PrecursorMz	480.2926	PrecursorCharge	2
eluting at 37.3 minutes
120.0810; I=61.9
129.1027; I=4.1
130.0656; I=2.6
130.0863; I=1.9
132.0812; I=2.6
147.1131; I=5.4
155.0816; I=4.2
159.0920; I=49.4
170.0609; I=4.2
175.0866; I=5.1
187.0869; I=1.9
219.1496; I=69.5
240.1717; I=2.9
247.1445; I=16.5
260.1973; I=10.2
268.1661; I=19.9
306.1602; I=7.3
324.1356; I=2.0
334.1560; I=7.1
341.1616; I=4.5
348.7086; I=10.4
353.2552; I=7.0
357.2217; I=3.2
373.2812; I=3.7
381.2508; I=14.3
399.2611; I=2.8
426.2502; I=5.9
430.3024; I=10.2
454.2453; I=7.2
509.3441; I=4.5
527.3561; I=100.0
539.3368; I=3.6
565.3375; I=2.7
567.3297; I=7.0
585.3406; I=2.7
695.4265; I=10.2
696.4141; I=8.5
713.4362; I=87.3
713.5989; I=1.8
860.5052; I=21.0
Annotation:
ion	m/z
y1 +K	147.1131
y2 +L	260.1973
y3 +I	373.2812
y4 +G	430.3024
y5 +P	527.3561
y6 +W	713.4362
y6++	357.2217
y7 +F	860.5052
b2 +VF	247.1445
y1-H2O	129.1027
y1-NH3	130.0863
y6-NH3	696.4141
y6-NH3++	348.7086
a2	219.1496
internal PG	155.0816
internal PGI	268.1661
internal FW-CO	306.1602
internal FW	334.1560
internal WPG	341.1616
internal PGIL	381.2508
internal WPGI	454.2453
F immonium	120.0810
W immonium	159.0920
Top hit: VFWPGILK
Confidence: near certain
Lower-ranked matches: none
Mods: none
Elemental formula: C50H74N10O9
Theoretical neutral mass: 958.5640 Da
Backbone bonds with an ion: 7 of 7
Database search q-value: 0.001
Protein: Methionine--tRNA ligase (metG, Q6M0E5)
Residues the ladder does not order: none

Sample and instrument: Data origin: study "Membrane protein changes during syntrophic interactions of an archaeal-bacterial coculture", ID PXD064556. Organisms in this study: Nitratidesulfovibrio vulgaris str. Hildenborough and Methanococcus maripaludis S2. Experimental condition: treatment: monoculture; material: whole cells; medium: CCMA medium, anaerobic, 37 °C; time: stationary phase. Digestion: trypsin. MS instrument: Orbitrap Exploris 480 | fragmentation: HCD.